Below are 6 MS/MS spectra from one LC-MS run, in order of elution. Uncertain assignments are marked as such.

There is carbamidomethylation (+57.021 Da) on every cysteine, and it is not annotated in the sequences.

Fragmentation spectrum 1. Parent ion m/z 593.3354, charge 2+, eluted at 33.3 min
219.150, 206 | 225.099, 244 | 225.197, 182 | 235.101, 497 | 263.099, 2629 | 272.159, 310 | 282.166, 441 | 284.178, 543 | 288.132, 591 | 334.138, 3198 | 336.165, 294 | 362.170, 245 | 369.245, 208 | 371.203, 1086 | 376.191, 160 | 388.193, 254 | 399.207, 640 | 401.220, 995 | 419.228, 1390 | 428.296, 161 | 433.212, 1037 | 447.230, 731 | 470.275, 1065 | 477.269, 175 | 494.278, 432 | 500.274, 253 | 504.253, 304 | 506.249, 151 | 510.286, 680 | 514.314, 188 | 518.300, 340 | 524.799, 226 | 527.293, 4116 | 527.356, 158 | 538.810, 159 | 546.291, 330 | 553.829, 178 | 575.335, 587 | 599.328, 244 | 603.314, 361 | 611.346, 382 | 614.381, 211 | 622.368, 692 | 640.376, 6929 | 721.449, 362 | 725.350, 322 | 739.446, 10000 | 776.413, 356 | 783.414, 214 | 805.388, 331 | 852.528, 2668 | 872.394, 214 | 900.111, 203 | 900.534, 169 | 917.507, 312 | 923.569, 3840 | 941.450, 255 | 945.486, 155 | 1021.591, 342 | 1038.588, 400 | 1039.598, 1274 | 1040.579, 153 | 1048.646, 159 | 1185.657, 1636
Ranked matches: {"FDAIVLGVSHK": "almost certain"}
Observed mass: 1184.656 Da
What each peak is:
219.150, 206 ? | 225.099, 244 int SH | 225.197, 182 ? | 235.101, 497 ? | 263.099, 2629 b2+ | 272.159, 310 ? | 282.166, 441 ? | 284.178, 543 ? | 288.132, 591 ? | 334.138, 3198 b3+ | 336.165, 294 ? | 362.170, 245 ? | 369.245, 208 ? | 371.203, 1086 y3+ | 376.191, 160 ? | 388.193, 254 ? | 399.207, 640 ? | 401.220, 995 ? | 419.228, 1390 a4+ | 428.296, 161 ? | 433.212, 1037 ? | 447.230, 731 b4+ | 470.275, 1065 y4+ | 477.269, 175 ? | 494.278, 432 ? | 500.274, 253 ? | 504.253, 304 ? | 506.249, 151 ? | 510.286, 680 ? | 514.314, 188 ? | 518.300, 340 a5+ | 524.799, 226 ? | 527.293, 4116 y5+ | 527.356, 158 ? | 538.810, 159 ? | 546.291, 330 b5+ | 553.829, 178 ? | 575.335, 587 ? | 599.328, 244 ? | 603.314, 361 ? | 611.346, 382 ? | 614.381, 211 ? | 622.368, 692 y6-H2O+ | 640.376, 6929 y6+ | 721.449, 362 ? | 725.350, 322 ? | 739.446, 10000 y7+ | 776.413, 356 ? | 783.414, 214 ? | 805.388, 331 ? | 852.528, 2668 y8+ | 872.394, 214 ? | 900.111, 203 ? | 900.534, 169 ? | 917.507, 312 ? | 923.569, 3840 y9+ | 941.450, 255 ? | 945.486, 155 ? | 1021.591, 342 ? | 1038.588, 400 y10+ | 1039.598, 1274 ? | 1040.579, 153 ? | 1048.646, 159 ? | 1185.657, 1636 precursor+

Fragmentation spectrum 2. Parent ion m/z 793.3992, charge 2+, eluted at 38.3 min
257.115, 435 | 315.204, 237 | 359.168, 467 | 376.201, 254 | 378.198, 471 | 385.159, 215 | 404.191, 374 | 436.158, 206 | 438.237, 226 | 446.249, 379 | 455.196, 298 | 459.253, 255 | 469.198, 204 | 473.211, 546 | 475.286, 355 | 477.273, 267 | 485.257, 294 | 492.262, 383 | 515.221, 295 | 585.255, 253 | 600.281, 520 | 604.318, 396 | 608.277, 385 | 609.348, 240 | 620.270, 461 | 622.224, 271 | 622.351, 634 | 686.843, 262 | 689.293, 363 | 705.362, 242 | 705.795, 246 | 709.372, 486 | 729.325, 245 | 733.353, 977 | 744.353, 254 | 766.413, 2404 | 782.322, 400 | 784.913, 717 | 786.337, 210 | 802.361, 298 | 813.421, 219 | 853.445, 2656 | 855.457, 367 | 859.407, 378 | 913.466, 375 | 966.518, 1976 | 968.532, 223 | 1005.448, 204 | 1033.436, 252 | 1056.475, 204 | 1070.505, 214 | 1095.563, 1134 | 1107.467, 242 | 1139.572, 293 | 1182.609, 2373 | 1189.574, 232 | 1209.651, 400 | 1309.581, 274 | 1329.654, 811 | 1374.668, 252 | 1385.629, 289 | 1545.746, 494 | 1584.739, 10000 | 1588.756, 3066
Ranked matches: {"AGQFSELSGSFSQIK": "about even", "AGQFSEISGSFSQIK": "about even"}
I/L variants: identical fragment masses.
Observed mass: 1584.784 Da
What each peak is (first sequence):
257.115, 435 ? | 315.204, 237 ? | 359.168, 467 ? | 376.201, 254 ? | 378.198, 471 ? | 385.159, 215 ? | 404.191, 374 b4+ | 436.158, 206 ? | 438.237, 226 ? | 446.249, 379 ? | 455.196, 298 ? | 459.253, 255 ? | 469.198, 204 ? | 473.211, 546 b5-H2O+ | 475.286, 355 y4+ | 477.273, 267 ? | 485.257, 294 ? | 492.262, 383 ? | 515.221, 295 ? | 585.255, 253 ? | 600.281, 520 ? | 604.318, 396 ? | 608.277, 385 ? | 609.348, 240 ? | 620.270, 461 b6+ | 622.224, 271 ? | 622.351, 634 y5+ | 686.843, 262 ? | 689.293, 363 ? | 705.362, 242 ? | 705.795, 246 ? | 709.372, 486 ? | 729.325, 245 ? | 733.353, 977 b7+ | 744.353, 254 ? | 766.413, 2404 y7+ | 782.322, 400 ? | 784.913, 717 ? | 786.337, 210 ? | 802.361, 298 b8-H2O+ | 813.421, 219 ? | 853.445, 2656 y8+ | 855.457, 367 ? | 859.407, 378 b9-H2O+ | 913.466, 375 ? | 966.518, 1976 y9+ | 968.532, 223 ? | 1005.448, 204 ? | 1033.436, 252 ? | 1056.475, 204 ? | 1070.505, 214 ? | 1095.563, 1134 y10+ | 1107.467, 242 ? | 1139.572, 293 ? | 1182.609, 2373 y11+ | 1189.574, 232 ? | 1209.651, 400 ? | 1309.581, 274 b13-NH3+ | 1329.654, 811 y12+ | 1374.668, 252 ? | 1385.629, 289 ? | 1545.746, 494 ? | 1584.739, 10000 ? | 1588.756, 3066 ?

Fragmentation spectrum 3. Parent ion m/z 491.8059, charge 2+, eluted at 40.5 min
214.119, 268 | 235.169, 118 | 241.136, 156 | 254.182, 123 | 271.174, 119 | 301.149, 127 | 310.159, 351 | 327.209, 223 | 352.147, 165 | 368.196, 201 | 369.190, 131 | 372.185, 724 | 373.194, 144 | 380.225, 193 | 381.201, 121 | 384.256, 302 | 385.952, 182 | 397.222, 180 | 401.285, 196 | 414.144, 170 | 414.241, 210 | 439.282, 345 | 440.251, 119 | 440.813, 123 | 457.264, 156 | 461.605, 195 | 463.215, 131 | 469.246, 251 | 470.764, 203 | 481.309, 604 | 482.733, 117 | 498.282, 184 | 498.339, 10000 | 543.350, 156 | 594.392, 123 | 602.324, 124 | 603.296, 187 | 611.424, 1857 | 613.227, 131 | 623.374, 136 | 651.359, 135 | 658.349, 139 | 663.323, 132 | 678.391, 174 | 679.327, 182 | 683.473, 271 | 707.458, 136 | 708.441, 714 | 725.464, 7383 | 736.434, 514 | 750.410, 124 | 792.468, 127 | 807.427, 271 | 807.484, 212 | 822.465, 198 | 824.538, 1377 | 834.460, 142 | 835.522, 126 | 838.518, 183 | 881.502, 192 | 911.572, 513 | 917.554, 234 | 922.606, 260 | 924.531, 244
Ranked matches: {"ASVNIPLLR": "almost certain"}
Observed mass: 981.597 Da
What each peak is:
214.119, 268 int VN | 235.169, 118 ? | 241.136, 156 ? | 254.182, 123 ? | 271.174, 119 y2-NH3+ | 301.149, 127 int SVN | 310.159, 351 ? | 327.209, 223 ? | 352.147, 165 ? | 368.196, 201 ? | 369.190, 131 ? | 372.185, 724 b4+ | 373.194, 144 ? | 380.225, 193 ? | 381.201, 121 ? | 384.256, 302 y3-NH3+ | 385.952, 182 ? | 397.222, 180 ? | 401.285, 196 y3+ | 414.144, 170 ? | 414.241, 210 ? | 439.282, 345 ? | 440.251, 119 ? | 440.813, 123 ? | 457.264, 156 ? | 461.605, 195 ? | 463.215, 131 ? | 469.246, 251 ? | 470.764, 203 ? | 481.309, 604 y4-NH3+ | 482.733, 117 ? | 498.282, 184 ? | 498.339, 10000 y4+ | 543.350, 156 ? | 594.392, 123 y5-NH3+ | 602.324, 124 ? | 603.296, 187 ? | 611.424, 1857 y5+ | 613.227, 131 ? | 623.374, 136 ? | 651.359, 135 ? | 658.349, 139 ? | 663.323, 132 ? | 678.391, 174 b7-NH3+ | 679.327, 182 ? | 683.473, 271 ? | 707.458, 136 ? | 708.441, 714 y6-NH3+ | 725.464, 7383 y6+ | 736.434, 514 ? | 750.410, 124 ? | 792.468, 127 ? | 807.427, 271 ? | 807.484, 212 ? | 822.465, 198 ? | 824.538, 1377 y7+ | 834.460, 142 ? | 835.522, 126 ? | 838.518, 183 ? | 881.502, 192 ? | 911.572, 513 y8+ | 917.554, 234 ? | 922.606, 260 ? | 924.531, 244 ?

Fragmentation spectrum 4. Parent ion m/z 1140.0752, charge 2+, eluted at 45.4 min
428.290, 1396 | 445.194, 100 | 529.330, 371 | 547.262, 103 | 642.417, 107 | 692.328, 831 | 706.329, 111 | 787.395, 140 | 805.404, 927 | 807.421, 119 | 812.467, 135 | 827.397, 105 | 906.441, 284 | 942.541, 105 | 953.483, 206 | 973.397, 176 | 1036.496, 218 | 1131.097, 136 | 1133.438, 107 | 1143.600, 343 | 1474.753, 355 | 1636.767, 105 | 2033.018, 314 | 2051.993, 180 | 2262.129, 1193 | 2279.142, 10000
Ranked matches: {"VFETSQITETSNWNLTPIAK": "highly likely"}
Observed mass: 2278.136 Da
What each peak is:
428.290, 1396 y4+ | 445.194, 100 ? | 529.330, 371 y5+ | 547.262, 103 ? | 642.417, 107 y6+ | 692.328, 831 b6+ | 706.329, 111 ? | 787.395, 140 b7-H2O+ | 805.404, 927 b7+ | 807.421, 119 ? | 812.467, 135 ? | 827.397, 105 ? | 906.441, 284 b8+ | 942.541, 105 y8+ | 953.483, 206 ? | 973.397, 176 ? | 1036.496, 218 ? | 1131.097, 136 precursor-H2O++ | 1133.438, 107 ? | 1143.600, 343 y10+ | 1474.753, 355 y13+ | 1636.767, 105 ? | 2033.018, 314 y18+ | 2051.993, 180 ? | 2262.129, 1193 ? | 2279.142, 10000 precursor+

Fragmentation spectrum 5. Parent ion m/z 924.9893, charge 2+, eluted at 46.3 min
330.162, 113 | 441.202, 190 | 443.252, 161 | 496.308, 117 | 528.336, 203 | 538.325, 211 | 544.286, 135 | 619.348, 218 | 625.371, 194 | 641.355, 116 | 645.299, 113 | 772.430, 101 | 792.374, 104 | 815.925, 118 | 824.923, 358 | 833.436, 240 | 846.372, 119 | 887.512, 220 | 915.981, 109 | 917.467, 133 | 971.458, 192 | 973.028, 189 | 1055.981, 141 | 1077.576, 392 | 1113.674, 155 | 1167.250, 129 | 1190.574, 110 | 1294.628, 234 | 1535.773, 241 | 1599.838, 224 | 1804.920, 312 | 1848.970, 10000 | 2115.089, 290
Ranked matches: {"SILELSEMLDVKNETK": "highly likely"}
Observed mass: 1847.964 Da
What each peak is:
330.162, 113 ? | 441.202, 190 ? | 443.252, 161 b4+ | 496.308, 117 ? | 528.336, 203 ? | 538.325, 211 b5-H2O+ | 544.286, 135 ? | 619.348, 218 y5+ | 625.371, 194 b6-H2O+ | 641.355, 116 ? | 645.299, 113 ? | 772.430, 101 ? | 792.374, 104 ? | 815.925, 118 y14-H2O++ | 824.923, 358 y14++ | 833.436, 240 y7+ | 846.372, 119 ? | 887.512, 220 ? | 915.981, 109 precursor-H2O++ | 917.467, 133 ? | 971.458, 192 ? | 973.028, 189 ? | 1055.981, 141 ? | 1077.576, 392 y9+ | 1113.674, 155 ? | 1167.250, 129 ? | 1190.574, 110 ? | 1294.628, 234 ? | 1535.773, 241 y13+ | 1599.838, 224 ? | 1804.920, 312 ? | 1848.970, 10000 precursor+ | 2115.089, 290 ?

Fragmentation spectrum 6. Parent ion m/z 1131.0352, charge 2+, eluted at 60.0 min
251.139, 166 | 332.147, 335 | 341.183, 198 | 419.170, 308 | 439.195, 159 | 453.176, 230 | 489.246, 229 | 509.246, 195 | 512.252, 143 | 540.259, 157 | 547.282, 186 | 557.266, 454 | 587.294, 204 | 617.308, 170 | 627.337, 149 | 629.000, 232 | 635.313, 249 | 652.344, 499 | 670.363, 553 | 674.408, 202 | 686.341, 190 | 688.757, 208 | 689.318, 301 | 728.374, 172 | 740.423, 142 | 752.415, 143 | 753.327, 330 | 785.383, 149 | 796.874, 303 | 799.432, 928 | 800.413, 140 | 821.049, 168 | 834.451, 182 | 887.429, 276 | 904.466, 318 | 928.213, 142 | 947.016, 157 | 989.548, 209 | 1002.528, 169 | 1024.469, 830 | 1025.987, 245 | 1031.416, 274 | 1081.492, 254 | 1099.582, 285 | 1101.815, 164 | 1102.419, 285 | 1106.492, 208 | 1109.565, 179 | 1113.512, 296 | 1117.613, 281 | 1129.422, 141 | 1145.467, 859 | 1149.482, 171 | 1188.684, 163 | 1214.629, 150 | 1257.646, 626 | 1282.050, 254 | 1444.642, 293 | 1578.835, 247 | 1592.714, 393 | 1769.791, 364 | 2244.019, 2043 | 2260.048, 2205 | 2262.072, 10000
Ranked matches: {"TLNNNLFSLVNFMDENGYR": "highly likely"}
Observed mass: 2260.056 Da
What each peak is:
251.139, 166 ? | 332.147, 335 ? | 341.183, 198 ? | 419.170, 308 ? | 439.195, 159 ? | 453.176, 230 ? | 489.246, 229 ? | 509.246, 195 y4+ | 512.252, 143 ? | 540.259, 157 ? | 547.282, 186 ? | 557.266, 454 b5+ | 587.294, 204 ? | 617.308, 170 ? | 627.337, 149 ? | 629.000, 232 ? | 635.313, 249 ? | 652.344, 499 b6-H2O+ | 670.363, 553 b6+ | 674.408, 202 ? | 686.341, 190 ? | 688.757, 208 ? | 689.318, 301 ? | 728.374, 172 ? | 740.423, 142 ? | 752.415, 143 ? | 753.327, 330 y6+ | 785.383, 149 ? | 796.874, 303 ? | 799.432, 928 ? | 800.413, 140 ? | 821.049, 168 ? | 834.451, 182 ? | 887.429, 276 b8-NH3+ | 904.466, 318 b8+ | 928.213, 142 ? | 947.016, 157 ? | 989.548, 209 ? | 1002.528, 169 ? | 1024.469, 830 ? | 1025.987, 245 ? | 1031.416, 274 y8+ | 1081.492, 254 ? | 1099.582, 285 b10-NH3+ | 1101.815, 164 ? | 1102.419, 285 ? | 1106.492, 208 ? | 1109.565, 179 ? | 1113.512, 296 ? | 1117.613, 281 ? | 1129.422, 141 ? | 1145.467, 859 y9+ | 1149.482, 171 ? | 1188.684, 163 ? | 1214.629, 150 ? | 1257.646, 626 ? | 1282.050, 254 ? | 1444.642, 293 y12+ | 1578.835, 247 ? | 1592.714, 393 ? | 1769.791, 364 ? | 2244.019, 2043 ? | 2260.048, 2205 ? | 2262.072, 10000 ?

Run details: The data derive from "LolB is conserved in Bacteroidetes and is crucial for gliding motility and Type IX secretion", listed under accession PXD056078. organism=Flavobacterium johnsoniae. Proteins were cut into peptides with trypsin. Spectra from timsTOF Pro.